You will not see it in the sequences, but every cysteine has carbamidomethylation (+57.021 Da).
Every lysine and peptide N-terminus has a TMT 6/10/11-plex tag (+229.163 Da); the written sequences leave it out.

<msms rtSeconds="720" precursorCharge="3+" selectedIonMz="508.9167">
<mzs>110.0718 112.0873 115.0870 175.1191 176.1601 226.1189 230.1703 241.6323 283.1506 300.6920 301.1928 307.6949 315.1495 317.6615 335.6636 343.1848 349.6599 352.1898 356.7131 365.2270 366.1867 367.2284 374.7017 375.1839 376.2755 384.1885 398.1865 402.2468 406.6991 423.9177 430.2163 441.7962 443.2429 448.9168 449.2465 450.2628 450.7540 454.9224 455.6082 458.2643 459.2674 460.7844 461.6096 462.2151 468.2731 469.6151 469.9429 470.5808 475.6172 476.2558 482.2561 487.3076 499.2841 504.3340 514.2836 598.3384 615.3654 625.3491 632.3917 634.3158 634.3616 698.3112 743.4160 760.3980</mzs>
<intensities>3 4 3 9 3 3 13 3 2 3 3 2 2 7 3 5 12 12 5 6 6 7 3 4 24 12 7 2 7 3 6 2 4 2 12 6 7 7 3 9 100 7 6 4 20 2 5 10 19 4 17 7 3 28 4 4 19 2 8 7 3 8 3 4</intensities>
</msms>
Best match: HDM[+15.9949]S[+79.9663]PQQK
Est. probability: 0.99
Modifications: oxidation on M3 and phosphorylation on S4
Calculated monoisotopic mass: 1523.7209 Da
Error: +4.8 ppm
From protein: Serrate RNA effector molecule homolog (srrt, Q66I22)
Position in protein: 75-82
Species: Danio rerio
Neutral mass: 1523.728 Da
Order taken from the database: none
Ion assignments:
Imm-H: 110.07
tag ion: 230.17
b2^2+: 241.63
b3^2+: 315.15
b4-H3PO4^2+: 349.66
y4-NH3^2+: 356.71
y4^2+: 365.23
b1: 367.23
y1: 376.28
b5-H3PO4^2+: 398.19
b6-H3PO4^2+: 462.22
precursor-H3PO4^3+: 476.26
b2: 482.26
y2-NH3: 487.31
y2: 504.33
y3-NH3: 615.37
y3: 632.39
b4-H3PO4: 698.31

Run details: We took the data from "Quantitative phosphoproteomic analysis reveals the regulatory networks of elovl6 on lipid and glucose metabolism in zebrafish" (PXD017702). Derived from Danio rerio. The study asks how loss of the fatty acid elongase elovl6 rewires lipid and glucose metabolism in zebrafish liver. Livers of wild-type and elovl6 knockout fish (three fish pooled per sample, three samples per genotype) were analysed by transcriptomics, TMT proteomics and TMT phosphoproteomics. These runs are high-pH fractions of one TMT-labelled, phosphopeptide-enriched pool holding both genotypes. The sample: material: liver; extract: IMAC phosphopeptide enrichment; tmt mix: wild type and elovl6 knockout livers. The digestion used trypsin. Instrument used: Q Exactive Plus. Fragmentation used: HCD.